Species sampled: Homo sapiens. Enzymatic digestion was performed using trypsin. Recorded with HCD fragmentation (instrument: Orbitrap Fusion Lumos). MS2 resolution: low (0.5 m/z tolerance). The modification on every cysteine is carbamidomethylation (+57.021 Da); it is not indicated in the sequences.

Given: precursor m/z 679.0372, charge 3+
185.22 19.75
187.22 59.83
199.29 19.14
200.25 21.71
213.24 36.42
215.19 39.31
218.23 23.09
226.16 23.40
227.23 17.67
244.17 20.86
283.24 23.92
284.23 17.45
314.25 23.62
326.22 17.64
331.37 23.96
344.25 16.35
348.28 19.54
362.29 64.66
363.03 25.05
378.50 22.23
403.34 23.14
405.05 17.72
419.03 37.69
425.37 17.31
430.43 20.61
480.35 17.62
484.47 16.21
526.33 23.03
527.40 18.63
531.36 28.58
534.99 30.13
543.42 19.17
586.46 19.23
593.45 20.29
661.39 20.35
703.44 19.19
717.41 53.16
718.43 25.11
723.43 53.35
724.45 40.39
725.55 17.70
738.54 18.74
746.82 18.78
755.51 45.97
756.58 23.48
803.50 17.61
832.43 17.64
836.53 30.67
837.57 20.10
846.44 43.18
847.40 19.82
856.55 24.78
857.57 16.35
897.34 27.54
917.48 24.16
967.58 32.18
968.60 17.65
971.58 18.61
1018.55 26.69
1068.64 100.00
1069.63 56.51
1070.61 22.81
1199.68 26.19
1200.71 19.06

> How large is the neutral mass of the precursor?
Result 2034.090 Da; calc: (m/z − 1.00728) × 3.

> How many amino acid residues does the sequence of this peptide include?
18 amino acid residues.

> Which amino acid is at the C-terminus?
K = lysine.

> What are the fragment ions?
218.23 (y2), 226.16 (b2-18), 244.17 (b2), 314.25 (y3-17), 331.37 (y3), 362.29 (b6^2+), 378.50 (y7^2+), 419.03 (b7^2+), 430.43 (y4), 484.47 (b8^2+), 534.99 (y10^2+), 543.42 (y5), 586.46 (b5), 723.43 (b6), 746.82 (b13^2+), 755.51 (y7), 756.58 (y7 M+1), 803.50 (b14^2+), 836.53 (b7), 837.57 (b7 M+1), 846.44 (y15^2+), 856.55 (y8), 857.57 (y8 M+1), 967.58 (b8), 968.60 (b8 M+1), 971.58 (y9), 1068.64 (y10), 1069.63 (y10 M+1), 1199.68 (y11), 1200.71 (y11 M+1)

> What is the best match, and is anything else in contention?
DKTQIHIMPDTPDIVLAK [secure, 99%]

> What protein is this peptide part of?
Nebulin (NEB, P20929), residues 2487 to 2504.